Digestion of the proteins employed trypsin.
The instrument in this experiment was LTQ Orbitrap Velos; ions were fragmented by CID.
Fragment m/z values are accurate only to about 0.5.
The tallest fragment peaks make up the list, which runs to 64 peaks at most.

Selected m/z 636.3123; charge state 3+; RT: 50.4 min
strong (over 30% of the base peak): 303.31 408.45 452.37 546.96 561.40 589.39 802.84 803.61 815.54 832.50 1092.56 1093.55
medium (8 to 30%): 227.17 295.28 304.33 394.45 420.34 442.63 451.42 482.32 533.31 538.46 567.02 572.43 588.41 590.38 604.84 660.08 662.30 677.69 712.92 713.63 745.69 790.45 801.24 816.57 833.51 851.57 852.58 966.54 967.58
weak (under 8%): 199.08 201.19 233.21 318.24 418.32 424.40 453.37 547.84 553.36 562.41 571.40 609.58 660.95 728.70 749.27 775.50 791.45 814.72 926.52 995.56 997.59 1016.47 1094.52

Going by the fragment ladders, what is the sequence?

Converting the precursor at m/z 636.3123 (3+) to neutral mass gives 1905.915 Da.

Reading the y ions from the C-terminus, with water plus a proton (19.018) as the start:
y2 303.31: +284.29 = a gap that could be F + H, or H + M(+15.99), or Q + R
y3 418.32: +115.01 = D
y4 533.31: +114.99 = D
y5 662.30: +128.99 = E
y6 775.50: +113.20 = L/I
y7 832.50: +57.00 = G
y8 995.56: +163.06 = Y
y9 1092.56: +97.00 = P
MH+ exceeds the last y ion by 814.36, corresponding to residues not identified by this step

b series, read from the N-terminus, beginning at a proton (1.007):
b1 452.37: +451.36 = F with the terminal +304.21
b2 589.39: +137.02 = H
b4 815.54: +226.15 = a gap that could be E + P, or L/I + L/I

So far the sequence reads [iTRAQ8plex]-FH{226.15}PYGLEDD{284.29}, with masses in place of the unread parts. Each L may be isoleucine.

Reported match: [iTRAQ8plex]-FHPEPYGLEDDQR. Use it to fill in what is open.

Gap 226.15 -> PE (226.095)
Gap 284.29 -> QR (284.160)
The peptide's calculated mass is 1905.916 Da.

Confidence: almost certain, 99%
Fragment ions: 295.28 (b2^2), 303.31 (y2), 408.45 (b4^2), 418.32 (y3), 424.40 (a1), 452.37 (b1), 453.37 (b1 M+1), 533.31 (y4), 538.46 (b6^2), 546.96 (y9^2), 561.40 (a2), 567.02 (b7^2), 571.40 (b2-H2O), 589.39 (b2), 590.38 (b2 M+1), 660.08 (y11^2), 662.30 (y5), 728.70 (y12^2), 745.69 (b10^2), 775.50 (y6), 802.84 (b11^2), 815.54 (b4), 816.57 (b4 M+1), 832.50 (y7), 833.51 (y7 M+1), 995.56 (y8), 1092.56 (y9), 1093.55 (y9 M+1)